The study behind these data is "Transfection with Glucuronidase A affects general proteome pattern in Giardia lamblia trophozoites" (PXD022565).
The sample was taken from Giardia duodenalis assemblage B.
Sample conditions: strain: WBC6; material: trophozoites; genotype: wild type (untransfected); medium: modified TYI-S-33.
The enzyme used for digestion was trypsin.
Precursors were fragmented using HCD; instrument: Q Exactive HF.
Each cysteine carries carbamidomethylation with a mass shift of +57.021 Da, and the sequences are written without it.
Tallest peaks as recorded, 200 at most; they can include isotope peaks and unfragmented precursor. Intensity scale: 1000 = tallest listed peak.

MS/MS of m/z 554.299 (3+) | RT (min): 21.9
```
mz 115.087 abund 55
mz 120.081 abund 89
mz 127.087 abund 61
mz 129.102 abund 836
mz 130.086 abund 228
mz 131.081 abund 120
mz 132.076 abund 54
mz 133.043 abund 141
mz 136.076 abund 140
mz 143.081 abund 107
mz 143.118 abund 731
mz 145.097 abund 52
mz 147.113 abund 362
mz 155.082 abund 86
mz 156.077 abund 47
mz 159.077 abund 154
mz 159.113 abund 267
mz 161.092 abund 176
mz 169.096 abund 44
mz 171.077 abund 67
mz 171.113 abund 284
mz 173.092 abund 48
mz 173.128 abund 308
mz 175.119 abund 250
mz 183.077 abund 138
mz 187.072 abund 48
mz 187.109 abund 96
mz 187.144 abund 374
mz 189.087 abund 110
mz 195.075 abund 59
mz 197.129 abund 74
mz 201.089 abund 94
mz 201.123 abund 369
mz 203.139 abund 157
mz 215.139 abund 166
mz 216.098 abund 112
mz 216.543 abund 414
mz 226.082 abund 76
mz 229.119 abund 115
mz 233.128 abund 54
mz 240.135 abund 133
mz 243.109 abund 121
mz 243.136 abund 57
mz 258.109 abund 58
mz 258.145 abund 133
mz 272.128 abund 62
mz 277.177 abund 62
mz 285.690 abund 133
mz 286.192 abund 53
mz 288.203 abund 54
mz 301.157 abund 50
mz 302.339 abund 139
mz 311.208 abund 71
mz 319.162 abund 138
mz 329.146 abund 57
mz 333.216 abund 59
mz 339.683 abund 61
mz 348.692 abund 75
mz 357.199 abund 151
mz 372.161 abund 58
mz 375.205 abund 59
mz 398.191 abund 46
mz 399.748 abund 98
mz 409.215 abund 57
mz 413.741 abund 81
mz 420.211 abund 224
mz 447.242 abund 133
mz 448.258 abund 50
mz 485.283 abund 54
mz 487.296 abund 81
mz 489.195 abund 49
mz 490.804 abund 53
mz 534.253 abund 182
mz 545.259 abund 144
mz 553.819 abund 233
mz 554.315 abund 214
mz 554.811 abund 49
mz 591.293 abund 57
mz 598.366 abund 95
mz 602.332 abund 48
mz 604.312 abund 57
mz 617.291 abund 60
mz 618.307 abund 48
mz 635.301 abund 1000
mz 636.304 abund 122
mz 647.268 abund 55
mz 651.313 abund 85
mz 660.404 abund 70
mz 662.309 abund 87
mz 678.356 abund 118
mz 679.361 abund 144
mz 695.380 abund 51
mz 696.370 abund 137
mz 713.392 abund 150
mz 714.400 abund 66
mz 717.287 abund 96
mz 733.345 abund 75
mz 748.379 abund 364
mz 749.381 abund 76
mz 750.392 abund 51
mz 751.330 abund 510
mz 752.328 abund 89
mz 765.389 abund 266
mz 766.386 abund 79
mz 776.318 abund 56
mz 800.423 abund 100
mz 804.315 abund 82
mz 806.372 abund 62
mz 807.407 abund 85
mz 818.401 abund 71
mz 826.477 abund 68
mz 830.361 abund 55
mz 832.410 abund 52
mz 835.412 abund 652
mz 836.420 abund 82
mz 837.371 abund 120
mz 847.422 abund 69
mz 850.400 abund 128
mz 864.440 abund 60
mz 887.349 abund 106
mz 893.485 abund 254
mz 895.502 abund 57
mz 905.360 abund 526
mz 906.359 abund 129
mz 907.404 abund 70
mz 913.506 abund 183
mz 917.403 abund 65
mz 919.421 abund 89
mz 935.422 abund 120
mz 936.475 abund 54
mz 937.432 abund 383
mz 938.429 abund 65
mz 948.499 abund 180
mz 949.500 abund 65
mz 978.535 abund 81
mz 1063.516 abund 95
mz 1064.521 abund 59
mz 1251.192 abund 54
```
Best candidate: KKNNIDLSITNTGDK (prob. 0.99)
Modifications: none
Elemental formula: C69H121N21O26
Theoretical neutral mass: 1659.8792 Da
Intensity explained: 31%
Backbone bonds with an ion: 11 of 14
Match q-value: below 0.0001
Taxon: Giardia duodenalis
Observed mass: 1659.875 Da
Fragment ions: 635.30 [y6], 129.10 [b2^2], 835.41 [y8], 748.38 [y7], 147.11 [y1], 130.09 [y1-17], 420.21 [y4], 913.51 [b8], 534.25 [y5], 948.50 [y9], 357.20 [b6^2], 713.39 [b6], 319.16 [y3], 696.37 [b6-17], 636.30 [y6 13C], 1063.52 [y10], 598.37 [b5], 836.42 [y8 13C], 413.74 [b7^2], 749.38 [y7 13C], 348.69 [b6-17^2], 818.40 [y8-17], 826.48 [b7], 714.40 [b6 13C], 949.50 [y9 13C], 617.29 [y6-18], 1064.52 [y10 13C], 895.50 [b8-18], 485.28 [b4], 695.38 [b6-18], 448.26 [b8-18^2]